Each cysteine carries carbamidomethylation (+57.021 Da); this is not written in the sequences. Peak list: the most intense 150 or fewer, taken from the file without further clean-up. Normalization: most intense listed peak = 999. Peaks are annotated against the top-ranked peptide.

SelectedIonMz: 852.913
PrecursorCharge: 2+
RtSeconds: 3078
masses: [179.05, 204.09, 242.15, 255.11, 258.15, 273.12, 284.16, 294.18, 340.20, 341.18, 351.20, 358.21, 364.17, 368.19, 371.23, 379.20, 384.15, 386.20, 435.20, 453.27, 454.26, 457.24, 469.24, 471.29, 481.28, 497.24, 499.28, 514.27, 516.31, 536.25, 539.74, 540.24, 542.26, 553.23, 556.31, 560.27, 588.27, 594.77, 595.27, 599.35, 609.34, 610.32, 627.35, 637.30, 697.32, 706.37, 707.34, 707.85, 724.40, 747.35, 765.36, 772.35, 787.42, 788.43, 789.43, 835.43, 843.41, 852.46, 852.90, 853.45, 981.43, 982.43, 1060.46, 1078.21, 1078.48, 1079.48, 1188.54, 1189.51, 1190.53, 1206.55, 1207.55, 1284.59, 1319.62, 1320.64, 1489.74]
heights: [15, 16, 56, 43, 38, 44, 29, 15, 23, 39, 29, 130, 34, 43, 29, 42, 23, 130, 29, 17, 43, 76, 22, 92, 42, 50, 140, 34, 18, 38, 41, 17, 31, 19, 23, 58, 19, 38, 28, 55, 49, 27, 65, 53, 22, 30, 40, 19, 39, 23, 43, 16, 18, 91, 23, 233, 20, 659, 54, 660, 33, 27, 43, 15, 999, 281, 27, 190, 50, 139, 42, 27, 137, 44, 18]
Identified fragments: 364.17 y3 +GCK, 435.20 y4 +A, 536.25 y5 +T, 637.30 y6 +T, 765.36 y7 +Q, 981.43 y9 +SE, 1078.48 y10 +P, 539.74 y10^2, 1206.55 y11 +Q, 1319.62 y12 +L, 1489.74 y14 +GL, 273.12 b4, 386.20 b5 +L, 499.28 b6 +L, 627.35 b7 +Q, 724.40 b8 +P, 747.35 y7-18, 1060.46 y10-18, 1188.54 y11-18, 1189.51 y11-17, 594.77 y11-18^2, 595.27 y11-17^2, 255.11 b4-18, 368.19 b5-18, 481.28 b6-18, 609.34 b7-18, 610.32 b7-17, 358.21 a5, 599.35 a7, 242.15 LQ internal, 258.15 SGL internal, 371.23 SGLL internal, 540.24 y10^2 M+1, 1079.48 y10 M+1, 1190.53 y11-17 M+1, 1207.55 y11 M+1
Plausible peptides:
  GASGLLQPSEQTTAGCK (99%)
Formula: C69H117N21O27S
Monoisotopic mass: 1703.8148 Da
Matched intensity: 54%
Backbone bonds with an ion: 11 of 16
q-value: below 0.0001
From protein: Perilipin-4 (Plin4, A0A3L7HKZ8)
Observed mass: 1703.811 Da
Order not shown by the fragments: G1-S3, S9-E10, G15-K17

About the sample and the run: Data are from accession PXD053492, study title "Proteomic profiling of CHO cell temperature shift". Species: Cricetulus griseus. Experimental condition: strain: CHO-K1 (monoclonal antibody producing); material: cells; medium: SFM-II; treatment: 37 °C (no shift). Digestion enzyme: trypsin. Run on Orbitrap Eclipse, fragmented with HCD.